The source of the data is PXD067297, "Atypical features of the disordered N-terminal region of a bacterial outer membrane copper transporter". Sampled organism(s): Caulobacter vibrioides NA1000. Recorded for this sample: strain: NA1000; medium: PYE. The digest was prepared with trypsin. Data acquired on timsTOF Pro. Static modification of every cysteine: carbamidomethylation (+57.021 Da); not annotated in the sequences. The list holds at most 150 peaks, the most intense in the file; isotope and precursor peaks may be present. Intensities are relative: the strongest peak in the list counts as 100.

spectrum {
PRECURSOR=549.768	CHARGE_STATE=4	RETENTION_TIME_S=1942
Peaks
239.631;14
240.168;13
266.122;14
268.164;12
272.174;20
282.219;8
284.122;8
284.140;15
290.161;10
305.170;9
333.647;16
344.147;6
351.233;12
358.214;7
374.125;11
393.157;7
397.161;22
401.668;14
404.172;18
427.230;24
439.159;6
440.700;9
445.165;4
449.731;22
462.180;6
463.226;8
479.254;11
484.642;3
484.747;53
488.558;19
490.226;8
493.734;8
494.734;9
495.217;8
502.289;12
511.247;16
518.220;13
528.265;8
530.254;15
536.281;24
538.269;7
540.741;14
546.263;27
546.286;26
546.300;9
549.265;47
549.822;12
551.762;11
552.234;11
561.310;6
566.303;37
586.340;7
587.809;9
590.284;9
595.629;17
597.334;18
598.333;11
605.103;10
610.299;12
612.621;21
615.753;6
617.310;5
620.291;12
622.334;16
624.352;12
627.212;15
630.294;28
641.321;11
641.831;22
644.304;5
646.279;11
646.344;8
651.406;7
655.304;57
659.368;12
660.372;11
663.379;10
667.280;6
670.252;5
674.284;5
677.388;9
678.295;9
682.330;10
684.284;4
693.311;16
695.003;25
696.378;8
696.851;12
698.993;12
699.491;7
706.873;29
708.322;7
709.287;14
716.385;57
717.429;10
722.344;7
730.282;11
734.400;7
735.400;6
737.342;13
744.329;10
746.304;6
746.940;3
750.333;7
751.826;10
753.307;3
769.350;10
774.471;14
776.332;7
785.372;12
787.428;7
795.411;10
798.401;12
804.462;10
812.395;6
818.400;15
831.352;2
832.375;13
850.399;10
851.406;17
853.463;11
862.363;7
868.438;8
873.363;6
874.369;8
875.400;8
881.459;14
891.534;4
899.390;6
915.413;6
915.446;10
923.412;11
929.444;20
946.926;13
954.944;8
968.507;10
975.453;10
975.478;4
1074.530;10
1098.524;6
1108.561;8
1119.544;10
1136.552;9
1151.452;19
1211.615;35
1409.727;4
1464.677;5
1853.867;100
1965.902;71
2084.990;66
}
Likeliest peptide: LTQHFCQALEDHGLIEER
Match confidence: confident
Modified residues: only the fixed ones
Monoisotopic mass: 2195.0430 Da
Share of listed intensity explained: 21%
Cleavages seen: 11 of 17
Source protein: Methionine--tRNA ligase (metG, B8H5U4)
Residues: 103-120
Protein's organism: Caulobacter vibrioides
Measured neutral mass: 2195.043 Da
Order not shown by the fragments: T2-Q3, H4-F5, L9-E10, I15-R18
Assigned peaks: y4 (546.286) | y5 +L (659.368) | y6 +G (716.385) | y7 +H (853.463) | y7(2+) (427.230) | y8(2+) +D (484.747) | y11(2+) +ALE (641.321) | y12 +Q (1409.727) | y13(2+) +C (785.372) | y15 +HF (1853.867) | y17(3+) +TQ (695.003) | b7 (915.413) | b8(2+) +A (493.734) | b13(2+) (769.350) | y9-17(2+) (540.741) | y12-17(2+) (696.851) | y14-17(2+) (850.399) | b4-17 (463.226) | b5-17 (610.299) | internal EDHG (439.159) | internal HFC (445.165) | y5 13C (660.372)